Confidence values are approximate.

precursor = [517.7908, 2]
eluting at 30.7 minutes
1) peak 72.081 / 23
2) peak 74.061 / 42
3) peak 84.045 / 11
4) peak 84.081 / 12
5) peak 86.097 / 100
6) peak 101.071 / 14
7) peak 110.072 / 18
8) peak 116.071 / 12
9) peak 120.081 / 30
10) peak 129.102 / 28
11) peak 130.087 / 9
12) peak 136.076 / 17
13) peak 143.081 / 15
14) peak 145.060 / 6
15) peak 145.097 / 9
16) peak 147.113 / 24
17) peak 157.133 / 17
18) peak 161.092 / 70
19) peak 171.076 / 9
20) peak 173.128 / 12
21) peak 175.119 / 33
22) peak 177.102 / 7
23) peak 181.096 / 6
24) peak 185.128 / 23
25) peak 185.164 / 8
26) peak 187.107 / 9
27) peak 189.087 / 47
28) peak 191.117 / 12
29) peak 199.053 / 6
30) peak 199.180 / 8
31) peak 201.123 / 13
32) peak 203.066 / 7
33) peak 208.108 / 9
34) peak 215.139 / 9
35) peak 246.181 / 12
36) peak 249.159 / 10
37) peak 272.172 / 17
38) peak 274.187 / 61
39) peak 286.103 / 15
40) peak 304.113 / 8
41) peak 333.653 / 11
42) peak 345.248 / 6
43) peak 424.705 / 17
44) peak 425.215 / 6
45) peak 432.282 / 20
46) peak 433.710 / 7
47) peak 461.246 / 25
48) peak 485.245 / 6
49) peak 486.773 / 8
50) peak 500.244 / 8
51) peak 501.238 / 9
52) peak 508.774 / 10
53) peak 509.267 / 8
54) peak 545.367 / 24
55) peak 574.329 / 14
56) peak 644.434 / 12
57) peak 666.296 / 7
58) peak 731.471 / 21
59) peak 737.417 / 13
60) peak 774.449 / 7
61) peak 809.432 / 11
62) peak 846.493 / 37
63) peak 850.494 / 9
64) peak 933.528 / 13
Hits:
1. TSDSVLSVVK (prob. 99%)
Formula: C44H79N11O17 | Mass error: +1.5 ppm | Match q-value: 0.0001 | Protein: Succinyl-CoA:3-ketoacid-coenzyme A transferase (PSYICH_LOCUS3813, A0A9P0G913) | Residues: 290-299 | Organism: Psylliodes chrysocephalus | Observed mass: 1033.567 Da | Order taken from the database: none
Peak assignments: 147.113 is y1; 246.181 is y2; 345.248 is y3; 432.282 is y4; 545.367 is y5; 644.434 is y6; 731.471 is y7; 846.493 is y8; 933.528 is y9; 189.087 is b2; 304.113 is b3; 129.102 is y1-H2O; 130.087 is y1-NH3; 171.076 is b2-H2O; 286.103 is b3-H2O; 74.061 is a1; 161.092 is a2; 173.128 is int(LS-CO); 187.107 is int(SV); 201.123 is int(LS); 203.066 is int(SD); 72.081 is imm(V); 84.081 is imm(K-NH3); 86.097 is imm(L/I)

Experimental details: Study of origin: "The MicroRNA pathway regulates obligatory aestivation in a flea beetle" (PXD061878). The sample under study is from Psylliodes chrysocephalus. Experimental condition: material: whole body, adult females (pool of 4). Proteins were digested with trypsin. Mass spectrometer Q Exactive, fragmentation HCD.